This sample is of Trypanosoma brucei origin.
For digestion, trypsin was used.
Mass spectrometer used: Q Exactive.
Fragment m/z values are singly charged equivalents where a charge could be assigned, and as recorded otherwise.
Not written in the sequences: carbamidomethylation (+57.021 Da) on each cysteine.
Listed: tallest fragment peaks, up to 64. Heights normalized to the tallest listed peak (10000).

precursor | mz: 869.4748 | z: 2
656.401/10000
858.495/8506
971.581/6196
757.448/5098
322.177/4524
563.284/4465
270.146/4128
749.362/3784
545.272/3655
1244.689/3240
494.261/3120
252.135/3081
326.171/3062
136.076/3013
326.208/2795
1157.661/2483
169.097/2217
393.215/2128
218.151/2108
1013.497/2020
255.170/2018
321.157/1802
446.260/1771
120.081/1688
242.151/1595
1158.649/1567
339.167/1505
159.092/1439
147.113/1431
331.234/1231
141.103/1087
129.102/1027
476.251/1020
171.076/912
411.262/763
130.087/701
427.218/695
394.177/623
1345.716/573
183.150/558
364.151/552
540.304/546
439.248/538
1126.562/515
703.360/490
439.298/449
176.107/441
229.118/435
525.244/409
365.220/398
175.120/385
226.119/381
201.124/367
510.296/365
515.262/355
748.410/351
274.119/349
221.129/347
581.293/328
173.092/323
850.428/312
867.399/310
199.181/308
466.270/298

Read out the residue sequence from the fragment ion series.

The precursor is at m/z 869.4748, its charge is 2+, and its neutral mass is 1736.935 Da.

Reading the y ions from the C-terminus, with water plus a proton (19.018) as the start:
y1 147.113: +128.095 = K
y2 218.151: +71.038 = A
y3 331.234: +113.083 = L/I
y4 446.260: +115.026 = D
y6 656.401: +210.141 = a gap, perhaps L/I + P
y7 757.448: +101.047 = T
y8 858.495: +101.047 = T
y9 971.581: +113.086 = L/I
y10 1157.661: +186.080 = W
y11 1244.689: +87.028 = S
Beyond the last y ion, up to the whole peptide (MH+): 493.25 = an open gap

b ions, from the N-terminus, starting at a proton (1.007):
b(n) 322.177: +321.170 = an open gap
b(n) 393.215: +71.038 = A
b(n) 494.261: +101.046 = T
b(n) 581.293: +87.032 = S

That gives <gap 321.170>ATSWLTT<gap 210.141>DLAK; these steps do not settle the rest. L is written for L/I.

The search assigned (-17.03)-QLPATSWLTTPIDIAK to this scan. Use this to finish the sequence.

321.170: (-17.03)-QLP, 321.169 by calculation
210.141: PI, 210.137 by calculation
The whole peptide comes to 1736.935 Da, against 1736.935 measured.

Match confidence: confident, 99%
Peaks accounted for: {"147.11": "y1 +K", "218.15": "y2 +A", "331.23": "y3 +I", "446.26": "y4 +D", "656.40": "y6 +PI", "757.45": "y7 +T", "858.50": "y8 +T", "971.58": "y9 +L", "1157.66": "y10 +W", "1244.69": "y11 +S", "322.18": "b3 +(-17.03)-QLP", "393.22": "b4 +A", "494.26": "b5 +T", "581.29": "b6 +S", "129.10": "y1-H2O", "130.09": "y1-NH3", "201.12": "y2-NH3", "748.41": "y14-H2O 2+", "476.25": "b5-H2O", "563.28": "b6-H2O", "749.36": "b7-H2O", "365.22": "a4", "466.27": "a5", "141.10": "internal PA-CO", "169.10": "internal PA", "173.09": "internal AT", "229.12": "internal ID", "252.14": "internal PAT-H2O", "270.15": "internal PAT", "274.12": "internal SW", "326.17": "internal PID", "427.22": "internal TPID", "510.30": "internal PIDIA", "159.09": "W immonium"}